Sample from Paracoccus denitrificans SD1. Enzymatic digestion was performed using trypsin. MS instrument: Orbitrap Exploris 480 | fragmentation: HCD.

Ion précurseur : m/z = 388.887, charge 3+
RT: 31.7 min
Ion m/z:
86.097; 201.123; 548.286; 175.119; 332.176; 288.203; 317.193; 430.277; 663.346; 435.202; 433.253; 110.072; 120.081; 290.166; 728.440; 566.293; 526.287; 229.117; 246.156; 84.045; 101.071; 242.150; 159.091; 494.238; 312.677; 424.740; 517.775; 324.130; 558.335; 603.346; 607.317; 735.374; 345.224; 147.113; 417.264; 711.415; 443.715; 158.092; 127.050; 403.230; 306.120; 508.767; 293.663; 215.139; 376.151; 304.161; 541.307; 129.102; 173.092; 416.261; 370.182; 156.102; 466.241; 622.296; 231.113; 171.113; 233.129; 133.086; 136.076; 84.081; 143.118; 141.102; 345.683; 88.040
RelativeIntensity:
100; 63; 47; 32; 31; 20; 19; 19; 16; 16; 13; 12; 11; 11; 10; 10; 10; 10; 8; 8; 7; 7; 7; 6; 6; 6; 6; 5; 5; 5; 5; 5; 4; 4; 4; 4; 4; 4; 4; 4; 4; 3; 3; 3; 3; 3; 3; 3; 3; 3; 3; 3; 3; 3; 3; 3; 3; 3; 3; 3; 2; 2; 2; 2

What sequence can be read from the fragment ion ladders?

The precursor m/z of 388.887 at charge 3+ translates to a neutral mass of 1163.639 Da.

y ions: C-terminus first, starting mass water plus a proton (19.018):
y1 175.119: +156.101 = R
y2 246.156: +71.037 = A
y3 317.193: +71.037 = A
y4 430.277: +113.084 = L/I
y5 558.335: +128.058 = Q
y7 728.440: +170.105 = possibly A + V, or G + L/I (order not shown)
Going from the last y ion to the whole peptide (MH+): 436.21 = an unresolved gap

b-ion ladder, read starting at the N-terminus, from a single proton (1.007):
b2 171.113: +170.106 = possibly A + V, or G + L/I (order not shown)
b(n) 494.238: +323.125 = possibly H + W (order not shown)
b(n) 607.317: +113.079 = L/I
b(n) 735.374: +128.057 = Q

b 171.113 plus y 728.440 differs from the neutral mass plus two protons by 266.10 = possibly E + H (order not shown)
b 494.238 plus y 728.440 differs from the neutral mass plus two protons by 57.02 = G

The steps fix [170.106][266.10]GLQLAAR, where a mass stands for residues that they leave open. Mass does not tell L from I, so L stands for either.

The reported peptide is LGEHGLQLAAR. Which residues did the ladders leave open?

170.106: LG, 170.106 by calculation
266.10: EH, 266.102 by calculation
Peptide mass: 1163.641 Da (calculated).

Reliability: confident
What each peak is: Imm-L/I (86.097), y1 (175.119), y3 (317.193), y4 (430.277), y8^2 (433.253), Imm-H (110.072), y7 (728.440), y10^2 (526.287), y2 (246.156), Imm-E-H2O (84.045), Imm-Q (101.071), int LQ (242.150), b5 (494.238), y10-NH3^2 (517.775), int GEH (324.130), y5 (558.335), b6 (607.317), b7 (735.374), y7-NH3 (711.415), y1-NH3 (158.092), int GEH-H2O (306.120), b6^2 (304.161), y5-NH3 (541.307), a5 (466.241), b2 (171.113), a2 (143.118)